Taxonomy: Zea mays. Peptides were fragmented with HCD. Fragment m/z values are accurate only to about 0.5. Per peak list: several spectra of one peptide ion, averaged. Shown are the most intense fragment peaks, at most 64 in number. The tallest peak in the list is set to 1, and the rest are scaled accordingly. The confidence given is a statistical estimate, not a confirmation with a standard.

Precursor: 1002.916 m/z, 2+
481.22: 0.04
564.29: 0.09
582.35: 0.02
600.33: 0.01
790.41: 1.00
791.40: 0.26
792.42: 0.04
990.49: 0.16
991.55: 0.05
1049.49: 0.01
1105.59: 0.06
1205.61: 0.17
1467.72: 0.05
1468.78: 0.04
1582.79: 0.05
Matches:
1. ATSYDDFTNSLPENDC[Carbamidomethyl]R (prob. 90%)
Modified residues: carbamidomethylation on C16 | Theoretical neutral mass: 2003.8167 Da | Cleavages seen: 6 of 16 | Protein match: Actin-depolymerizing factor 3 (ADF3, Q41764) | Position in protein: 50-66 | Order not fixed by the main ion series: A1-Y4, D6-F7, T8-N9, S10-L11, P12-E13, N14-R17
Fragment matches:
564.29 → y4
790.41 → y6
791.40 → y6 iso1
990.49 → y8
991.55 → y8 iso1
1205.61 → y10
1467.72 → y12
1468.78 → y12 iso1
1582.79 → y13